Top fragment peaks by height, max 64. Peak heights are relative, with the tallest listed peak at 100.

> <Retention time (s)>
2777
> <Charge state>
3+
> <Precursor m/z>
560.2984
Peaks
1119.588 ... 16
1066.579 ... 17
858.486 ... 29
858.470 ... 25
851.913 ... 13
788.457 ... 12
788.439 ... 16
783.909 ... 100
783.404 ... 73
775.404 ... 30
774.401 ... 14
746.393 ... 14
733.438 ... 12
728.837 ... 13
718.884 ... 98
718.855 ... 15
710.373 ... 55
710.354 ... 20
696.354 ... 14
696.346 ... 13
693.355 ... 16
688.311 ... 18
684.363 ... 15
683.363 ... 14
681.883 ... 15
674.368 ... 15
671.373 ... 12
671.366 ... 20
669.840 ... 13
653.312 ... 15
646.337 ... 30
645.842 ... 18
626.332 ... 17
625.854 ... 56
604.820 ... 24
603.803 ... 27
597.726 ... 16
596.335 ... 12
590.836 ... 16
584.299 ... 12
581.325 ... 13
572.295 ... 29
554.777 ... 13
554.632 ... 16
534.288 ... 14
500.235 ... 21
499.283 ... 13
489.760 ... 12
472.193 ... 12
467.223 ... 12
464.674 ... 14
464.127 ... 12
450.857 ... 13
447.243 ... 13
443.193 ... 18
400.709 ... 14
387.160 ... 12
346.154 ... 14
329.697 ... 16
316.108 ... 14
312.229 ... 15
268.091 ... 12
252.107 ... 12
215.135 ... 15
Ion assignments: y14++ M+1 (783.909), y13++ (718.884), y14++ (783.404), y11++ (625.854), y13-NH3++ (710.373), y7 (858.486), b5 (500.235), y9 (1066.579), precursor-NH3+++ (554.632), b7 (684.363), a2 (215.135), y5 (674.368), y12++ (683.363), y14-H2O++ (774.401), y3 (447.243), y8-NH3++ (489.760)
Match: IEADALAHAIINHYK
Confidence: 99%
Calculated monoisotopic mass: 1677.8839 Da
Precursor error: -6.2 ppm
Protein match: RAP domain-containing protein (NEF87_002915, A0ABY6HSZ1)
Protein positions: 1164-1178
Organism: Candidatus Lokiarchaeum
Residues the ladder does not order: A9-I10, I11-N12, H13-K15

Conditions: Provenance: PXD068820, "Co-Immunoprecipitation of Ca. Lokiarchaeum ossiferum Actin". The sample originates from Candidatus Lokiarchaeum ossiferum. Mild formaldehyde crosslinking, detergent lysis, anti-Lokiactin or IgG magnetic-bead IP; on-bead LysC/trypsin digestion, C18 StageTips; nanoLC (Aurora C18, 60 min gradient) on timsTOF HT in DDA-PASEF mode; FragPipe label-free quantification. Proteins were proteolysed with trypsin. Instrument for these spectra: timsTOF HT.